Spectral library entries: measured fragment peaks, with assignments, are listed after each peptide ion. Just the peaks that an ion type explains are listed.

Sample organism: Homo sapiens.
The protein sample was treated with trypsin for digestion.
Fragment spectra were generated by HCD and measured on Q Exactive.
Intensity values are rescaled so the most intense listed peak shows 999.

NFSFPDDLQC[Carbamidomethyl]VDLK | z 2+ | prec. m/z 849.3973
> [331.139, 999] (b3-H2O)
> [120.081, 970] (F immonium)
> [234.123, 686] (a2)
> [262.118, 626] (b2)
> [129.102, 417] (y1-H2O)
> [1202.570, 325] (y10)
> [260.197, 288] (y2)
> [328.113, 250] (int PDD)
> [245.093, 247] (b2-NH3)
> [634.328, 218] (y5)
> [569.257, 201] (int PDDLQ)
> [133.043, 191] (C(cam) immonium)
> [147.112, 181] (y1)
> [349.150, 169] (b3)
> [441.197, 154] (int PDDL)
> [201.123, 151] (int DL-CO)
> [375.222, 150] (y3)
> [130.086, 128] (y1-NH3)
> [875.465, 112] (y7)
> [213.086, 107] (int PD)
> [289.095, 104] (int QC[Carbamidomethyl])
> [729.288, 103] (int PDDLQC[Carbamidomethyl])
> [990.484, 102] (y8)
> [242.149, 99] (int LQ)
> [601.791, 89] (y10(2+))
> [375.130, 89] (int C[Carbamidomethyl]VD)
> [229.118, 86] (int DL)
Confidence: 99%

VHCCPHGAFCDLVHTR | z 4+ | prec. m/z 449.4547
> [413.225, 999] (y3)
> [175.119, 548] (y1)
> [237.134, 536] (b2)
> [276.166, 473] (y2)
> [512.292, 431] (y4)
> [207.115, 353] (y3(2+))
> [843.413, 242] (y7)
> [625.381, 228] (y5)
> [209.139, 195] (a2)
> [740.407, 149] (y6)
> [441.137, 141] (int HCCP)
> [198.111, 121] (y3-H2O(2+))
> [366.112, 117] (int FCD)
> [367.647, 113] (b7(2+))
> [395.215, 112] (y3-H2O)
> [396.199, 109] (y3-NH3)
> [1118.546, 103] (y10)
> [158.092, 87] (y1-NH3)
> [443.148, 77] (b4)
> [585.720, 68] (b11(2+))
> [990.482, 65] (y8)
> [276.135, 52] (int GAF)
> [344.083, 42] (int HCC)
Confidence: 99%

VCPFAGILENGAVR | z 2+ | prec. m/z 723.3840
> [217.133, 999] (int PF-CO)
> [928.521, 944] (y9)
> [999.557, 869] (y10)
> [758.417, 753] (y7)
> [245.128, 630] (int PF)
> [175.119, 349] (y1)
> [316.165, 344] (int PFA)
> [120.081, 327] (F immonium)
> [645.334, 327] (y6)
> [516.288, 288] (y5)
> [373.186, 282] (int PFAG)
> [1146.625, 274] (y11)
> [871.502, 197] (y8)
> [203.084, 124] (b2)
> [348.137, 121] (int CPF)
> [175.090, 112] (a2)
> [1243.682, 106] (y12)
> [486.269, 94] (int PFAGI)
> [402.245, 93] (y4)
> [242.149, 73] (int AGI)
> [300.137, 60] (b3)
> [201.068, 59] (int CP)
> [274.186, 59] (y2)
> [499.263, 58] (y5-NH3)
> [257.159, 52] (y2-NH3)
> [276.133, 52] (int FAG)
> [345.225, 49] (y3)
> [575.261, 45] (b6)
> [219.112, 43] (int FA)
Confidence: 99%

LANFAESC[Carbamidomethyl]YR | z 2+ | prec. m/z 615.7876
> [86.097, 999] (L/I immonium)
> [175.119, 633] (y1)
> [136.076, 528] (Y immonium)
> [785.326, 307] (y6)
> [120.081, 305] (F immonium)
> [157.133, 278] (a2)
> [133.043, 265] (C(cam) immonium)
> [585.245, 219] (y4)
> [185.128, 213] (b2)
> [714.288, 191] (y5)
> [87.056, 164] (N immonium)
> [102.055, 159] (E immonium)
> [158.092, 150] (y1-NH3)
> [299.171, 118] (b3)
> [932.397, 102] (y7)
> [321.154, 101] (y2-NH3)
> [1046.437, 75] (y8)
> [112.087, 73] (R-NH3 immonium)
Confidence: 99%

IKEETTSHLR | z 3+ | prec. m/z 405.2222
> [86.097, 999] (L/I immonium)
> [175.119, 695] (y1)
> [512.293, 350] (y4)
> [714.392, 309] (y6)
> [110.072, 292] (H immonium)
> [425.260, 231] (y3)
> [288.202, 224] (y2)
> [613.346, 222] (y5)
> [843.433, 184] (y7)
> [972.473, 135] (y8)
> [102.055, 122] (E immonium)
> [158.092, 102] (y1-NH3)
> [477.735, 90] (y8-H2O(2+))
> [213.137, 84] (y3(2+))
> [413.212, 80] (y7-H2O(2+))
> [112.087, 73] (R-NH3 immonium)
> [357.698, 72] (y6(2+))
> [256.650, 66] (y4(2+))
> [307.174, 60] (y5(2+))
> [550.784, 49] (y9(2+))
> [101.108, 43] (K immonium)
> [494.283, 41] (y4-H2O)
Confidence: 99%